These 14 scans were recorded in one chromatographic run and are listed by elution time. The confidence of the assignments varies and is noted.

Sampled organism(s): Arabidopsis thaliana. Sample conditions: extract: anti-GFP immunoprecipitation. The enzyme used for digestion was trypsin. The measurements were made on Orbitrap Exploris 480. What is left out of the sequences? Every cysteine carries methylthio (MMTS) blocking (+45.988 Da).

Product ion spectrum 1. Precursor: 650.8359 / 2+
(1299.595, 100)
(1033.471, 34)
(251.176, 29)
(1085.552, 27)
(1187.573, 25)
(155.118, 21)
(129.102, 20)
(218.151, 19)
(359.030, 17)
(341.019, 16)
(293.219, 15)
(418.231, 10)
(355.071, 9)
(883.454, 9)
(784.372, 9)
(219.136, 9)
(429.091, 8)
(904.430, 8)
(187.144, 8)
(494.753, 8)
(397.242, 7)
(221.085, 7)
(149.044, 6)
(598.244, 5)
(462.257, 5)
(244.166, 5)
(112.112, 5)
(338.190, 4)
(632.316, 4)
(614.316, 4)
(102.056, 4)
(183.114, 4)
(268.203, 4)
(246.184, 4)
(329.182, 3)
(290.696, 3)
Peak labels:
218.151	y2 +AK
418.231	y4 +AE
904.430	y8
1033.471	y9 +E
268.203	b2 +(+26.02)-LK
397.242	b3 +E
784.372	b6 +EEE
129.102	y1-H2O
329.182	y3-H2O
251.176	b2-NH3
112.112	a1
102.056	immonium E
Best candidate: (+26.02)-LKEEEEVAEAK
Estimated probability: 0.80

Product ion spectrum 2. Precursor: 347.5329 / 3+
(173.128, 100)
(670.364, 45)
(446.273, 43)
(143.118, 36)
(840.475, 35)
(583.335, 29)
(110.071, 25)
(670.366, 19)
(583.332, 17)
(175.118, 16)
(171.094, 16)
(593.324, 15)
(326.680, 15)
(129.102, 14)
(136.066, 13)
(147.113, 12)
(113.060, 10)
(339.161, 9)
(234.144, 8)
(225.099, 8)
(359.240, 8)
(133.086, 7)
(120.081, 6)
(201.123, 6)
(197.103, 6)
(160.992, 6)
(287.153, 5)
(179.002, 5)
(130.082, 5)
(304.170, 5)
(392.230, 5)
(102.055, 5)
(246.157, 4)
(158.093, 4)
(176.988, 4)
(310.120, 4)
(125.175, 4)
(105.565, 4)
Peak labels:
175.118	y1 +R
246.157	y2 +A
359.240	y3 +L
446.273	y4 +S
583.332	y5 +H
670.364	y6 +S
392.230	y7++ +L
840.475	y8 +G
201.123	b2 +SL
158.093	y1-NH3
326.680	y6-H2O++
173.128	a2
197.103	internal SH-CO
225.099	internal SH
110.071	immonium H
Best candidate: SLGLSHSLAR
Estimated probability: 0.99
Intensity explained: 58% | Termini: one end was not made by the enzyme

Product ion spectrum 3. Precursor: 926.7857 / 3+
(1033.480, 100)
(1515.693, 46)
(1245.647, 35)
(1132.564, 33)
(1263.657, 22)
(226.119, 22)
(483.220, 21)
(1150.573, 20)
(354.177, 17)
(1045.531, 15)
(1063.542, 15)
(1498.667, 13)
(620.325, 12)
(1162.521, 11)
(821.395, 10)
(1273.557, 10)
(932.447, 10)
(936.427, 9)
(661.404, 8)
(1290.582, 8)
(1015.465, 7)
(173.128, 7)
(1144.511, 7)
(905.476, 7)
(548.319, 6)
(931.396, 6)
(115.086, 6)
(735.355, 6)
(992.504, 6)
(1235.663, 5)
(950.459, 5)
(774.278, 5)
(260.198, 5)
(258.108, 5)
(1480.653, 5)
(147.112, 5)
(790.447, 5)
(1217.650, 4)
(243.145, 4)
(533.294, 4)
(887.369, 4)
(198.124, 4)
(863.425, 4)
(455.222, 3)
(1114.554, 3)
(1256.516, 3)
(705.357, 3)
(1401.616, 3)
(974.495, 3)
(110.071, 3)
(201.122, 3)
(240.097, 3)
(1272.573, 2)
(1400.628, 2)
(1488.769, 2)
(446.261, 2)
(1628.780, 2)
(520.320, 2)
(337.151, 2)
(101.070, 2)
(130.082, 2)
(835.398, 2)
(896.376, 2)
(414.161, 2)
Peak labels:
147.112	y1 +K
260.198	y2 +I
446.261	y4 +GE
533.294	y5 +S
620.325	y6 +S
821.395	y8 +SN
936.427	y9 +N(+0.98)
1033.480	y10 +P
1162.521	y11 +E
1290.582	y12 +Q
1515.693	y14 +PQ
1628.780	y15 +L
201.122	b2 +SL
548.319	b5 +PLH
661.404	b6 +I
790.447	b7 +E
905.476	b8 +D
992.504	b9 +S
1063.542	b10 +A
1150.573	b11 +S
1263.657	b12 +L
1488.769	b14 +PQ
1015.465	y10-H2O
1144.511	y11-H2O
1272.573	y12-H2O
1273.557	y12-NH3
1400.628	y13-H2O
1401.616	y13-NH3
1498.667	y14-NH3
974.495	b9-H2O
1045.531	b10-H2O
1132.564	b11-H2O
1245.647	b12-H2O
173.128	a2
1235.663	a12
198.124	internal PQ-CO
226.119	internal PQ
240.097	internal QE-H2O
258.108	internal QE
354.177	internal PQQ
414.161	internal PN(+0.98)SN
483.220	internal PQQE
705.357	internal PLHIED
101.070	immonium Q
110.071	immonium H
Best candidate: SLPLHIEDSASLPQQEPN(+0.98)SNSSGEIK
Estimated probability: 0.55
Could also be: SLPLHIEDSASLPQQEPNSN(+0.98)SSGEIK 0.40
The site of the modification is ambiguous.

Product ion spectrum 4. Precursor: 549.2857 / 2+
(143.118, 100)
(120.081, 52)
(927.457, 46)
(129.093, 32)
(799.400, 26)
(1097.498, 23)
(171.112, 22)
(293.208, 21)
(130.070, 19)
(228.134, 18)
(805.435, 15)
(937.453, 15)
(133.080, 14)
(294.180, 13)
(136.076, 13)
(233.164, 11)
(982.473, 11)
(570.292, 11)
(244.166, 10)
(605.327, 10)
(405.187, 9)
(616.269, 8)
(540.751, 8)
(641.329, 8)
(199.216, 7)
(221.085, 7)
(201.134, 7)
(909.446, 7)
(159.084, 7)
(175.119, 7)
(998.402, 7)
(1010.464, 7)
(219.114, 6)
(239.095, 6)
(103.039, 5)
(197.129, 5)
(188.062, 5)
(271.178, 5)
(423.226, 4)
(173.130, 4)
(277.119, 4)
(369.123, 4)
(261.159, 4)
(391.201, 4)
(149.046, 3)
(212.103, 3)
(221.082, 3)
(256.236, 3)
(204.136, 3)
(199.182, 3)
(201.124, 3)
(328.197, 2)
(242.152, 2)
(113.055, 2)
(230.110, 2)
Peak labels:
294.180	y2 +FK
423.226	y3 +E
570.292	y4 +F
641.329	y5 +A
799.400	y7 +GT
927.457	y9 +GA
171.112	b2 +GI
228.134	b3 +G
391.201	y7-H2O++
909.446	y9-H2O
143.118	a2
219.114	internal AF
242.152	internal IGA
277.119	internal FE
120.081	immonium F
Best candidate: GIGAGTAFEFK
Estimated probability: 0.99
Intensity explained: 49% | Termini: one end was not made by the enzyme

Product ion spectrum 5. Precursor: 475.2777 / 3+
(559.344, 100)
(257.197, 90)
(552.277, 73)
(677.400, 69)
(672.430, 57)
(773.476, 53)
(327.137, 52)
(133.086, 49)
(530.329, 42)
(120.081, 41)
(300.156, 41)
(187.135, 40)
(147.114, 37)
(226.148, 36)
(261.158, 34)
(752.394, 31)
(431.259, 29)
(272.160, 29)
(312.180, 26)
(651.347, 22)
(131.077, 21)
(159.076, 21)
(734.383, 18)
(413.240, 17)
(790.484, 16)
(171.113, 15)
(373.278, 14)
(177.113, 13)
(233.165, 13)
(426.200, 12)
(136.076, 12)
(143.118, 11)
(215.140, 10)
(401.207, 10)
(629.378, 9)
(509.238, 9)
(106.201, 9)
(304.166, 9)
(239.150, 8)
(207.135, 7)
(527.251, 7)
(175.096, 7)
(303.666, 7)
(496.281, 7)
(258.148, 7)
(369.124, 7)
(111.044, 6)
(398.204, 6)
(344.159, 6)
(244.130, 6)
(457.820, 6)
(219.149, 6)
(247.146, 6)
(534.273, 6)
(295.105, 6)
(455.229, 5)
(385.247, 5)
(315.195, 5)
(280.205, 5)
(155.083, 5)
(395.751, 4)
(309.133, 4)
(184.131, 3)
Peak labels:
147.114	y1 +K
373.278	y3 +LL
559.344	y5 +GE
672.430	y6 +I
773.476	y7 +T
552.277	b6
651.347	b7 +V
752.394	b8 +T
734.383	b8-H2O
272.160	internal TIG
300.156	internal IGE
413.240	internal IGEL
426.200	internal PGGDV
Best candidate: PKPGGDVTIGELLK
Estimated probability: 0.90
Intensity explained: 38%

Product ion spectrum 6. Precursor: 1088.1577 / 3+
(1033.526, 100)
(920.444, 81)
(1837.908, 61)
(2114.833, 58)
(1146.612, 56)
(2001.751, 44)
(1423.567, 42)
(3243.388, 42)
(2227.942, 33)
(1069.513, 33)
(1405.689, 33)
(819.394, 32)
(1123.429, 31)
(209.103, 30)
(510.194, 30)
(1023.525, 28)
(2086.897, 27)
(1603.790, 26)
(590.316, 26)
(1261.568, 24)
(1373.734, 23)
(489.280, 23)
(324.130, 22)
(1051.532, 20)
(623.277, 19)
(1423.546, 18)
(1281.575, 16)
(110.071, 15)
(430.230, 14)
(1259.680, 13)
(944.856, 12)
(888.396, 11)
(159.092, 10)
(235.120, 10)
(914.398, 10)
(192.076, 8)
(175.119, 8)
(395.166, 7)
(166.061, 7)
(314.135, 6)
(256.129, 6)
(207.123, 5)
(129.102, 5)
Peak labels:
175.119	y1 +R
489.280	y4 +NTV
819.394	y8
920.444	y9 +T
1033.526	y10 +L
1146.612	y11 +I
1259.680	y12 +L
1373.734	y13 +N
1603.790	y15 +DD
1837.908	y17 +PH
1069.513	y19++ +WN
209.103	b2 +AH
324.130	b3 +D
395.166	b4 +A
510.194	b5 +D
623.277	b6 +L
1123.429	b10
1423.546	b12 +WN
2001.751	b17
2114.833	b18 +L
2227.942	b19 +I
207.123	internal PH-CO
235.120	internal PH
110.071	immonium H
159.092	immonium W
Best candidate: AHDADLHCVDWNPHDDNLILTGSADNTVR selected as M+2
Estimated probability: 0.99
Intensity explained: 70%

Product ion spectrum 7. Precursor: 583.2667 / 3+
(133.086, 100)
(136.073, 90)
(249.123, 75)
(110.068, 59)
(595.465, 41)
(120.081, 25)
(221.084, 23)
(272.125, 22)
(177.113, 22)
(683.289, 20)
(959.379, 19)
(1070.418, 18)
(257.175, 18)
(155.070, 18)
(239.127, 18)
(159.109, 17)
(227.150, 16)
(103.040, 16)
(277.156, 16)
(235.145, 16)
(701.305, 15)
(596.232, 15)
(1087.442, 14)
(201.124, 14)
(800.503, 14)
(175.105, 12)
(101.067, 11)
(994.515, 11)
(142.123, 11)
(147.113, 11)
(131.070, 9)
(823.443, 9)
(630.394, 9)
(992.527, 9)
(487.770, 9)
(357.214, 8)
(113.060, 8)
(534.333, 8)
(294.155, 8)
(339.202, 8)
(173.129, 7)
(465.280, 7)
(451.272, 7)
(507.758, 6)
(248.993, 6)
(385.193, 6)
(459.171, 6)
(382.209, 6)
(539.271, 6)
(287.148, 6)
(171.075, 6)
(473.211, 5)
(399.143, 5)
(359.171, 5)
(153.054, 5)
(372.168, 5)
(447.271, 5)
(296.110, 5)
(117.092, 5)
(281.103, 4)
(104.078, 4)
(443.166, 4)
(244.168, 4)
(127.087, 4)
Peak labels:
147.113	y1 +K
296.110	y2 +C
459.171	y3 +Y
596.232	y4 +H
959.379	y7 +ESF
1087.442	y8 +Q
277.156	b2 +IY
1070.418	y8-NH3
120.081	immonium F
Best candidate: IYVGDIQESFHYCK
Estimated probability: 0.90
Intensity explained: 13%

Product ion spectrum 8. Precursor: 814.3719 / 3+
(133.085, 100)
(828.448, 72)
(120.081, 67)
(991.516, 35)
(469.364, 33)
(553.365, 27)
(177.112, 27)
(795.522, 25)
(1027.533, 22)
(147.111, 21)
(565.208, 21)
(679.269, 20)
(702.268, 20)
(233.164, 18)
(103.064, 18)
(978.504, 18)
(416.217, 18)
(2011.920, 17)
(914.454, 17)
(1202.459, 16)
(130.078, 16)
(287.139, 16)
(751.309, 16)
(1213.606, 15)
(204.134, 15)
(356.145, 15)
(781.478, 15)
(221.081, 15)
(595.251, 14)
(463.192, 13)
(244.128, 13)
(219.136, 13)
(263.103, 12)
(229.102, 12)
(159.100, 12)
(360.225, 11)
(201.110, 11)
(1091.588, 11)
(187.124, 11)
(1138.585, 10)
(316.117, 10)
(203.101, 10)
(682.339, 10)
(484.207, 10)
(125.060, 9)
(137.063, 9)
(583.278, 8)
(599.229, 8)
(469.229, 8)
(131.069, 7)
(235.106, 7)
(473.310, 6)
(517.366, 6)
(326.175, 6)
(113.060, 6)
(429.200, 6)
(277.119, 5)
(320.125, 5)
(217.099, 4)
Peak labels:
147.111	y1 +K
204.134	y2 +G
416.217	y4 +PD
565.208	y5 +C
702.268	y6 +H
1213.606	y11
2011.920	y18
429.200	b4
Best candidate: IAEDPEEQDAESVLVLHCPDGK selected as M+1
Estimated probability: 0.90
Intensity explained: 13%

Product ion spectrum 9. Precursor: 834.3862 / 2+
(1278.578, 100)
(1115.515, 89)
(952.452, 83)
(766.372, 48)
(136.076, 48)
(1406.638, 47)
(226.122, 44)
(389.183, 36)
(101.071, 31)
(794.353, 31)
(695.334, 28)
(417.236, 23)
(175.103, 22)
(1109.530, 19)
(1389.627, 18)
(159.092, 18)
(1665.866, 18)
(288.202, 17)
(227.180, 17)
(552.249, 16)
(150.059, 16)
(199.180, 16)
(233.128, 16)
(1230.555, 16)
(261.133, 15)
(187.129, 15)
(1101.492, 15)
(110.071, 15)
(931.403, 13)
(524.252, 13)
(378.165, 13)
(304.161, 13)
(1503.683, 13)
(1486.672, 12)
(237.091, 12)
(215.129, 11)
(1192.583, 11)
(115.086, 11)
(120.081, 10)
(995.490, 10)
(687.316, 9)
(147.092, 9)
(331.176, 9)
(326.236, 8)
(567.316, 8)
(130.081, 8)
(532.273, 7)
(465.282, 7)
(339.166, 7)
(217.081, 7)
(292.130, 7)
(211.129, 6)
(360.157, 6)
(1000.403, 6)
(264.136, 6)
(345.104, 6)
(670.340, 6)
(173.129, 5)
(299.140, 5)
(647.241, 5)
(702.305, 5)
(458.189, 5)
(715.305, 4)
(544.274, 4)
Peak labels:
288.202	y2 +LR
532.273	y4 +DE
695.334	y5 +Y
766.372	y6 +A
952.452	y7 +W
1115.515	y8 +Y
1278.578	y9 +Y
1406.638	y10 +Q
1503.683	y11 +P
389.183	b3 +YPQ
552.249	b4 +Y
715.305	b5 +Y
1486.672	y11-NH3
233.128	a2
524.252	a4
687.316	a5
264.136	internal QY-CO
292.130	internal QY
101.071	immonium Q
136.076	immonium Y
159.092	immonium W
Best candidate: YPQYYWAYDELR selected as M+1
Estimated probability: 0.99
Intensity explained: 55%

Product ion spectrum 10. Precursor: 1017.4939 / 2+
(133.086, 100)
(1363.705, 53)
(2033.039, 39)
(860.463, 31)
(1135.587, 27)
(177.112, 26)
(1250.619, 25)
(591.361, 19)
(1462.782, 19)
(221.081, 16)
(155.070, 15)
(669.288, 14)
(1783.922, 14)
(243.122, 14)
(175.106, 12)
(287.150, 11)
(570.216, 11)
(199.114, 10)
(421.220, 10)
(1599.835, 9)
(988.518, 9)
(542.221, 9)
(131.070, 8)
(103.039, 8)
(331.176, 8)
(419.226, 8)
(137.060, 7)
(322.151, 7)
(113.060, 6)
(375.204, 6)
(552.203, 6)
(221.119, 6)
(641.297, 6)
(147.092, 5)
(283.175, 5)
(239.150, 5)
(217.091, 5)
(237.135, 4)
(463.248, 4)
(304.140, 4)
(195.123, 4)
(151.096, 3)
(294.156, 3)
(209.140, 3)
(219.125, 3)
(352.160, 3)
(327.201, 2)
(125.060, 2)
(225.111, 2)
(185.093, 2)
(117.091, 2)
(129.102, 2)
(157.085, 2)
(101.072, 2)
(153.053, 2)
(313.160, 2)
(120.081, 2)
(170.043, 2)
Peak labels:
591.361	y5
860.463	y8 +PGD
988.518	y9 +Q
1135.587	y10 +F
1250.619	y11 +D
1363.705	y12 +L
1462.782	y13 +V
1599.835	y14 +H
1783.922	y16 +PS
570.216	b5
669.288	b6 +V
552.203	b5-H2O
221.081	a2
542.221	a5
304.140	internal PSH-H2O
322.151	internal PSH
421.220	internal PSHV
101.072	immonium Q
120.081	immonium F
Best candidate: VCPSHVLDFQPGDAFVVR selected as M+2
Estimated probability: 0.99
Intensity explained: 44%

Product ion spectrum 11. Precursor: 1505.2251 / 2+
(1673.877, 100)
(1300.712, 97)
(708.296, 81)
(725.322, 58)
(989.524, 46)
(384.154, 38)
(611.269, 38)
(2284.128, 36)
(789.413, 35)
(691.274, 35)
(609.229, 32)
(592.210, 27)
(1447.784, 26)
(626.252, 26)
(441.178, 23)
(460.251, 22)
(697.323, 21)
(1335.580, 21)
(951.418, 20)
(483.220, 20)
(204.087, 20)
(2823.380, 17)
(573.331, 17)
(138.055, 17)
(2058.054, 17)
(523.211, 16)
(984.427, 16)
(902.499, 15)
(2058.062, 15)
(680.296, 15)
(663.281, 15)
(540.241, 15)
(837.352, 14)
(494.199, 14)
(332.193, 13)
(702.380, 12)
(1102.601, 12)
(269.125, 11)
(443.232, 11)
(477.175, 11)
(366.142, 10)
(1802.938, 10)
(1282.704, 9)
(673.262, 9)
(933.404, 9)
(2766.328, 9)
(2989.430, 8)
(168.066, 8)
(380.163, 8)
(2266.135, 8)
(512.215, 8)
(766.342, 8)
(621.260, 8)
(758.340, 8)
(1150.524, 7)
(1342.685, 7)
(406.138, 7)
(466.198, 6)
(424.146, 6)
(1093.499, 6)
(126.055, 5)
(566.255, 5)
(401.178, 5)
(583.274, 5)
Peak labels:
332.193	y3 +NAK
460.251	y4 +Q
573.331	y5 +I
702.380	y6 +E
789.413	y7 +S
902.499	y8 +L
989.524	y9 +S
1102.601	y10 +L
1300.712	y12 +PT
1447.784	y13 +F
1673.877	y15 +PE
1802.938	y16 +E
2058.054	y19 +PSA
2284.128	y21 +PE
2766.328	y26
2823.380	y27 +G
626.252	b7
725.322	b8 +V
951.418	b10 +PE
1335.580	b14
443.232	y4-NH3
1282.704	y12-H2O
2266.135	y21-H2O
380.163	b5-NH3
494.199	b6-NH3
609.229	b7-NH3
708.296	b8-NH3
933.404	b10-H2O
697.323	a8
269.125	internal PGN
384.154	internal PGND
483.220	internal PGNDV
611.269	internal PEPSAE
Best candidate: NAGPGNDVPEPSAEPEFPTLSLSEIQNAK selected as M+1
Estimated probability: 0.99
Intensity explained: 71%

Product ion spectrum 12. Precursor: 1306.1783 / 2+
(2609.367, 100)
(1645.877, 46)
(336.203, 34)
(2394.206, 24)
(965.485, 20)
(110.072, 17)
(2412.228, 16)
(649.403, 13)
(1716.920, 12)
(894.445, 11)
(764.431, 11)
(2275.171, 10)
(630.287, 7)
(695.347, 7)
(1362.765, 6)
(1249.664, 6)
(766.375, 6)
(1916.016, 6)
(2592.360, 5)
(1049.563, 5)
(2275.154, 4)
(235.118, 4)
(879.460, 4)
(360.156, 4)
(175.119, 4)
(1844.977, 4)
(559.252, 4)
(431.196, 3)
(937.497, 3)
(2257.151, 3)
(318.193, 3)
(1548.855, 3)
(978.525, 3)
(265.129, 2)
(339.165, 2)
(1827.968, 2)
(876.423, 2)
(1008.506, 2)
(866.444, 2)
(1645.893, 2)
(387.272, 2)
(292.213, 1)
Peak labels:
175.119	y1 +R
387.272	y3 +IV
649.403	y5 +YV
764.431	y6 +D
879.460	y7 +D
978.525	y8 +V
1049.563	y9 +A
1362.765	y12 +LSL
1645.877	y15 +PGE
1716.920	y16 +A
1844.977	y17 +Q
1916.016	y18 +A
2275.154	y21 +PFD
2412.228	y22 +H
336.203	b3 +VVH
695.347	b6 +PFD
894.445	b8 +AQ
965.485	b9 +A
2257.151	y21-H2O
2394.206	y22-H2O
318.193	b3-H2O
235.118	internal HP
360.156	internal PFD
431.196	internal PFDA
559.252	internal PFDAQ
630.287	internal PFDAQA
110.072	immonium H
Best candidate: VVHPFDAQAPGELSLAVDDYVIVR selected as M+1
Estimated probability: 0.99
Intensity explained: 65%

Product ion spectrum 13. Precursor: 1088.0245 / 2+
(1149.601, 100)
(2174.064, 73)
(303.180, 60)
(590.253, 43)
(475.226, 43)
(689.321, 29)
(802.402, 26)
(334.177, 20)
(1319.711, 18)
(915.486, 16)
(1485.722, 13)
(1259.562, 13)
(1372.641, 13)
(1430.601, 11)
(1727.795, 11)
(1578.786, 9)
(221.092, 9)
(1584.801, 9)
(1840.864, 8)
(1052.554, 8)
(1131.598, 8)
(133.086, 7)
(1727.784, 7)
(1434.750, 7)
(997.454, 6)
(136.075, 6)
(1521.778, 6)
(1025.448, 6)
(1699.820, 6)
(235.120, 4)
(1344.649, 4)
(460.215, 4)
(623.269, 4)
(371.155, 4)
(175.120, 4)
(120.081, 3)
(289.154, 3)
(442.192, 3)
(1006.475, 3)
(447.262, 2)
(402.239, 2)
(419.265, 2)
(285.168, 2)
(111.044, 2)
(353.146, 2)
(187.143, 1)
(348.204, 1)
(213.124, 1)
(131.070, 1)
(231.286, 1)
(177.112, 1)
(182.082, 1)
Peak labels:
175.120	y1 +R
303.180	y2 +Q
475.226	y4 +GD
590.253	y5 +N(+0.98)
689.321	y6 +V
802.402	y7 +I
915.486	y8 +L
1052.554	y9 +H
1149.601	y10 +P
1319.711	y12 +GL
1434.750	y13 +D
1521.778	y14 +S
1578.786	y15 +G
1727.784	y16 +C
1840.864	y17 +L
221.092	b2 +YG
334.177	b3 +L
447.262	b4 +L
1025.448	b10
1259.562	b12 +PH
1372.641	b13 +L
1485.722	b14 +I
1584.801	b15 +V
1699.820	b16 +N(+0.98)
285.168	y2-H2O
1131.598	y10-H2O
419.265	a4
997.454	a10
1344.649	a13
235.120	internal PH
348.204	internal LPH
136.075	immonium Y
Best candidate: YGLLCGSDGLPHLIVN(+0.98)GDQR selected as M+1
Estimated probability: 0.90
Intensity explained: 79%

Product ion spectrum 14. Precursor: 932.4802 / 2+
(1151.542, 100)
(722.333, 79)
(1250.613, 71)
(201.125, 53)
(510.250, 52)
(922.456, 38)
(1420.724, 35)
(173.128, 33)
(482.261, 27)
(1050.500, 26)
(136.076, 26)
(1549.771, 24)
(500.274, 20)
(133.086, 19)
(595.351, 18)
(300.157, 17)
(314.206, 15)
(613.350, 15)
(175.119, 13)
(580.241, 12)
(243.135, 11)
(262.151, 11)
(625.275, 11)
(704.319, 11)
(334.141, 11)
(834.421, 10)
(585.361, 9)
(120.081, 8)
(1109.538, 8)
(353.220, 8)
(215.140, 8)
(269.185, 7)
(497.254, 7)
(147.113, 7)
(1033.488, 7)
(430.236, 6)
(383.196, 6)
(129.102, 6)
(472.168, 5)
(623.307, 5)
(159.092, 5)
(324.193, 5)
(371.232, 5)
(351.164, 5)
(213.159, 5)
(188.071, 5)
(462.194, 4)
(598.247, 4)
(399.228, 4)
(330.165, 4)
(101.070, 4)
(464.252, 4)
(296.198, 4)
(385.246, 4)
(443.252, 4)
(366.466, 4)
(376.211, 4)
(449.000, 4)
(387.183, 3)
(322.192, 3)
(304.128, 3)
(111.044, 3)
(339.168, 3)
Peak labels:
175.119	y1 +R
322.192	y2 +F
510.250	y4 +GM
834.421	y7 +LPN
1050.500	y9 +ES
1151.542	y10 +T
1250.613	y11 +V
1420.724	y13 +GL
1549.771	y14 +E
201.125	b2 +TV
314.206	b3 +I
443.252	b4 +E
500.274	b5 +G
613.350	b6 +L
704.319	y6-NH3
1033.488	y9-NH3
296.198	b3-H2O
482.261	b5-H2O
595.351	b6-H2O
173.128	a2
585.361	a6
213.159	internal VI
215.140	internal IE-CO
243.135	internal IE
300.157	internal IEG
330.165	internal VTE
371.232	internal GLVT
120.081	immonium F
Best candidate: TVIEGLVTESLPNGMFR selected as M+1
Estimated probability: 0.85
Could also be: TVIEGLVTESLPN(+0.98)GMFR 0.05
Either deamidation, or the instrument picked a heavier isotope.
Intensity explained: 64%